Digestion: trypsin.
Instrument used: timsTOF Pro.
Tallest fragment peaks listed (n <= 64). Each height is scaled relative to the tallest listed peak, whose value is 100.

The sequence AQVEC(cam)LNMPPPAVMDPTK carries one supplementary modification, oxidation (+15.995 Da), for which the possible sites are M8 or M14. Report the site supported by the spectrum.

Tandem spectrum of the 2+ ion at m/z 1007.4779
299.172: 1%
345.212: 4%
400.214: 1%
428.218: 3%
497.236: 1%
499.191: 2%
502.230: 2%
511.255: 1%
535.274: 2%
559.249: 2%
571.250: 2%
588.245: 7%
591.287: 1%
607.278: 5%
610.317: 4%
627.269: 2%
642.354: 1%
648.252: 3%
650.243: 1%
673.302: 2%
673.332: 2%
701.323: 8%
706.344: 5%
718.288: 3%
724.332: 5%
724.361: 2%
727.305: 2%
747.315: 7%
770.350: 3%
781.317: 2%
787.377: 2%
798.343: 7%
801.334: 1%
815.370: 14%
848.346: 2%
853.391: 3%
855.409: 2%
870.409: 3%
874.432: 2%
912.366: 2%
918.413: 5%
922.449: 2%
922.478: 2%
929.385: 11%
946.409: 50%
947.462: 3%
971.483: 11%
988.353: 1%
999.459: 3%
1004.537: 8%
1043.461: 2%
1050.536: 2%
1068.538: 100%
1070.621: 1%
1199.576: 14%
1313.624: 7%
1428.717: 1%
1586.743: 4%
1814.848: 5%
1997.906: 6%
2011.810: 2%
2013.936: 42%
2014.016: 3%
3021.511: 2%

The modification must be on M14, not on M8, to fit b8 at 946.409, y9 at 971.483 and y10 at 1068.538. Result: site M14, AQVEC(cam)LNMPPPAVM(ox)DPTK.

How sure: firm, 99%
Identified fragments: 345.212 = y3 +PTK, 607.278 = y5 +M(ox)D, 706.344 = y6 +V, 874.432 = y8 +PA, 971.483 = y9 +P, 1068.538 = y10 +P, 1199.576 = y11 +M, 1313.624 = y12 +N, 1586.743 = y14 +C(cam)L, 1814.848 = y16 +VE, 299.172 = b3 +AQV, 428.218 = b4 +E, 588.245 = b5 +C(cam), 701.323 = b6 +L, 815.370 = b7 +N, 946.409 = b8 +M, 1043.461 = b9 +P, 1004.537 = y10-CH4SO, 1050.536 = y10-H2O, 591.287 = y11-H2O^2, 798.343 = b7-NH3, 929.385 = b8-NH3, 673.332 = a6, 787.377 = a7, 918.413 = a8, 2013.936 = precursor, 502.230 = int(VEC(cam)L)